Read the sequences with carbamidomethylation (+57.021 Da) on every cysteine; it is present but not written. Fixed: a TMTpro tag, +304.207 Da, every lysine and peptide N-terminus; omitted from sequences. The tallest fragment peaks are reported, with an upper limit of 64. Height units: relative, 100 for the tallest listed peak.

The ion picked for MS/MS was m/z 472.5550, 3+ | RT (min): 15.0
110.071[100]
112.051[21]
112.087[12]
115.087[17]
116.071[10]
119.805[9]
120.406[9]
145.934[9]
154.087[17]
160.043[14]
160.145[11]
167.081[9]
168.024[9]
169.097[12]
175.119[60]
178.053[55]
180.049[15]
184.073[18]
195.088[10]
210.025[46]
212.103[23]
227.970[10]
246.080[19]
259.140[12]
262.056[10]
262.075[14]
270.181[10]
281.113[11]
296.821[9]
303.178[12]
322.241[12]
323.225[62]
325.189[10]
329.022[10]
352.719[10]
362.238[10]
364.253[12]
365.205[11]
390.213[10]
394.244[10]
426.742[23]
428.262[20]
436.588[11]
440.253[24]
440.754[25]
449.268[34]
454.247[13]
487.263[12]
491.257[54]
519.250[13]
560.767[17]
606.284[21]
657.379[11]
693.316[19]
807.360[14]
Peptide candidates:
1) GSCNSDTNTR [0.99]
PTMs: only the fixed ones
Molecular formula: C47[13C]7H91N17[15N]2O23S
Calculated mass: 1414.6431 Da
Precursor error: +0.0 ppm
Matched intensity: 23%
Bond coverage: 8 of 9
Protein match: Inward rectifier potassium channel 16 (Kcnj16, Q9Z307)
Order not fixed by the main ion series: N8-T9
Peak assignments: 175.119 (y1), 491.257 (y4), 449.268 (b2), 606.284 (y5), 693.316 (y6), 807.360 (y7), 112.087 (Imm-R-NH3), 259.140 (y2-NH3), 390.213 (y3), 362.238 (b1)

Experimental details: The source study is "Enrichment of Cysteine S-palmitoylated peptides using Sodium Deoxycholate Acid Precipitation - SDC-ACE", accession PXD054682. The study covers Acyrthosiphon pisum and Mus musculus. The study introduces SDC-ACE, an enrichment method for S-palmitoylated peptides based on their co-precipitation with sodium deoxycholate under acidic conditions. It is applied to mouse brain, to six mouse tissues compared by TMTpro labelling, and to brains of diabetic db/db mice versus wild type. Carbonate membrane enrichment, NEM blocking of free cysteines, Lys-C/trypsin digestion, TMTpro labelling, SDC acid precipitation, DTT de-palmitoylation and iodoacetamide alkylation, high-pH RP fractionation into 20 fractions; nanoLC C18, Orbitrap Exploris 480, HCD. The sample: material: tissue membrane protein fraction (pooled TMT mix of six tissues); tmt channels: kidney, heart, brain, liver, brown adipose tissue, white adipose tissue (2 replicates each), tissue mixture; extract: SDC-ACE enriched de-palmitoylated peptides; method: TMTpro labelling, high pH RP fractionation, Orbitrap Exploris 480, HCD; fraction: high pH fraction 05. Digestion protease: trypsin. Peptide fragmentation: HCD.